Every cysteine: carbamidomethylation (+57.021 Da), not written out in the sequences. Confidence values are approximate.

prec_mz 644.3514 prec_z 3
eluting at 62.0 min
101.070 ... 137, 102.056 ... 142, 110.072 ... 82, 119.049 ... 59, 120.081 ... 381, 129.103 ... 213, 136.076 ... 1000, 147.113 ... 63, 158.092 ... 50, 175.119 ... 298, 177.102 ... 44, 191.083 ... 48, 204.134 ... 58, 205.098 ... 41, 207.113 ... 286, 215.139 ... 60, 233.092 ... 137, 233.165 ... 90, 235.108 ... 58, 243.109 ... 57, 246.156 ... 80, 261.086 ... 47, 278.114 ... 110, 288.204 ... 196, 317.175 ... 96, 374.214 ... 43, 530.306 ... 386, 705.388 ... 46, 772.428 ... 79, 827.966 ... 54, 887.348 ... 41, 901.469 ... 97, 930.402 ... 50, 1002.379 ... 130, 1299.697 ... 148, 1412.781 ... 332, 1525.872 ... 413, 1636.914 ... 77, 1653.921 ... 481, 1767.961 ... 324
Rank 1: YNQLIRIEEELGVQAR
Posterior probability: 99%
Theoretical neutral mass: 1930.0272 Da; Precursor mass error: +2.7 ppm; Intensity explained: 66%; Cleavages seen: 11 of 15; Protein: Enolase (eno, A0AAE6M6D2); Protein positions: 405-420; Precursor neutral mass: 1930.032 Da; Stretches of unproven order: R6-E8, E10-L11, G12-V13
Peak labels:
101.070 ... 137 = imm. Q, 102.056 ... 142 = imm. E, 110.072 ... 82 = n/a, 119.049 ... 59 = n/a, 120.081 ... 381 = n/a, 129.103 ... 213 = n/a, 136.076 ... 1000 = imm. Y, 147.113 ... 63 = n/a, 158.092 ... 50 = y1-NH3, 175.119 ... 298 = y1, 177.102 ... 44 = n/a, 191.083 ... 48 = n/a, 204.134 ... 58 = n/a, 205.098 ... 41 = n/a, 207.113 ... 286 = n/a, 215.139 ... 60 = n/a, 233.092 ... 137 = n/a, 233.165 ... 90 = n/a, 235.108 ... 58 = n/a, 243.109 ... 57 = NQ internal, 246.156 ... 80 = y2, 261.086 ... 47 = b2-NH3, 278.114 ... 110 = b2, 288.204 ... 196 = n/a, 317.175 ... 96 = n/a, 374.214 ... 43 = y3, 530.306 ... 386 = y5, 705.388 ... 46 = n/a, 772.428 ... 79 = y7, 827.966 ... 54 = n/a, 887.348 ... 41 = n/a, 901.469 ... 97 = y8, 930.402 ... 50 = n/a, 1002.379 ... 130 = n/a, 1299.697 ... 148 = y11, 1412.781 ... 332 = y12, 1525.872 ... 413 = y13, 1636.914 ... 77 = y14-NH3, 1653.921 ... 481 = y14, 1767.961 ... 324 = y15

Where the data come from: The sample: material: cell pellet. The proteins were cleaved with trypsin. Which instrument? Q Exactive.